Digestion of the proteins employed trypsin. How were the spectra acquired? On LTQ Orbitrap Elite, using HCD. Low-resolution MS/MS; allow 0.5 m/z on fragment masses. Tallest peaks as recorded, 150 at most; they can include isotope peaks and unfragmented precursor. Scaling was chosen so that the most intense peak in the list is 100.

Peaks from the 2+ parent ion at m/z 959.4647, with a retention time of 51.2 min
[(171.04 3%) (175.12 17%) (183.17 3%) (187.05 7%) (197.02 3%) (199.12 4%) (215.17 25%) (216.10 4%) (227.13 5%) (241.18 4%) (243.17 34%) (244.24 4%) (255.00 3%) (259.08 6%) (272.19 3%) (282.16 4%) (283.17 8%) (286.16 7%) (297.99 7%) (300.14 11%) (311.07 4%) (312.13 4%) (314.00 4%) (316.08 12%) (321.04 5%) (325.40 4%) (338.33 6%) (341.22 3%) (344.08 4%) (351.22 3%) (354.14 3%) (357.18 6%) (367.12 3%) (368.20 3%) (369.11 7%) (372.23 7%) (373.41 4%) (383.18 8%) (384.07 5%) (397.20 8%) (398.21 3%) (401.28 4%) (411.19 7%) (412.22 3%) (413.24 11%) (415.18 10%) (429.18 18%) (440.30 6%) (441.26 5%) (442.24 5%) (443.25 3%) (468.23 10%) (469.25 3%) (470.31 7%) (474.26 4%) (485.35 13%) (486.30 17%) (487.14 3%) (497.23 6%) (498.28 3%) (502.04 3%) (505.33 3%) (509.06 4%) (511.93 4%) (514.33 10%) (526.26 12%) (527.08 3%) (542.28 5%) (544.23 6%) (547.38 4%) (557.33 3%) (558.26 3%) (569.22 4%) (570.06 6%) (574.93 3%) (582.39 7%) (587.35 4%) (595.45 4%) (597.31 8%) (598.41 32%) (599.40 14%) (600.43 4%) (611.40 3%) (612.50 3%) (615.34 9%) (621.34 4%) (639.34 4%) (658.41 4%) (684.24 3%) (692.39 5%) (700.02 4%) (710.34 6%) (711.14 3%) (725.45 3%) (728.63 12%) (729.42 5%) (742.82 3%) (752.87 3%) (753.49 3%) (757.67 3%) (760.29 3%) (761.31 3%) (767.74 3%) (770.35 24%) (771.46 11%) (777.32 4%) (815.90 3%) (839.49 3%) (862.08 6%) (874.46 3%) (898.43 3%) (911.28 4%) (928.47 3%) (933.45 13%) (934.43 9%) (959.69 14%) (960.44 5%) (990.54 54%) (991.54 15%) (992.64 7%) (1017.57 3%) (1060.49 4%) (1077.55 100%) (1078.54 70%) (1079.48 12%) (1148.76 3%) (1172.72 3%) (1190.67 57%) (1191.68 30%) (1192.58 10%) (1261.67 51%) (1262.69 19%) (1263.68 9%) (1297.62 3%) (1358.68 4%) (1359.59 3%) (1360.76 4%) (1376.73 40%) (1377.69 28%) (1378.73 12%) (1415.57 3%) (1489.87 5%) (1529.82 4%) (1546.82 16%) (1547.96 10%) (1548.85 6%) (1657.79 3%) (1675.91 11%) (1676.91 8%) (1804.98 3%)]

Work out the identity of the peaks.
175.12 [y1], 215.17 [a2], 243.17 [b2], 338.33 [y2], 354.14 [b3-18], 372.23 [b3], 401.28 [a4], 411.19 [b4-18], 429.18 [b4], 468.23 [y3-17], 469.25 [y3-17 isotope], 485.35 [y3], 514.33 [a5], 542.28 [b5], 598.41 [y4], 599.40 [y4 isotope], 639.34 [b6-18], 710.34 [b7-18], 711.14 [b7-18 isotope], 753.49 [y6-17], 770.35 [y6], 771.46 [y6 isotope], 928.47 [b9], 933.45 [y7], 934.43 [y7 isotope], 990.54 [y8], 991.54 [y8 isotope], 1060.49 [y9-17], 1077.55 [y9], 1078.54 [y9 isotope], 1190.67 [y10], 1191.68 [y10 isotope], 1261.67 [y11], 1262.69 [y11 isotope], 1358.68 [y12-18], 1376.73 [y12], 1377.69 [y12 isotope], 1489.87 [y13], 1529.82 [y14-17], 1546.82 [y14], 1547.96 [y14 isotope], 1657.79 [y15-18], 1675.91 [y15], 1676.91 [y15 isotope], 1804.98 [y16]

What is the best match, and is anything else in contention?
IEEGLDALSGYGDIFYR, probability 0.99

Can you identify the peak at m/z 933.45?
mz=933.45; ion=y7; description=the last 7 residues (YGDIFYR), charge 1+

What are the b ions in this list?
b2, b3, b4, b5 and b9.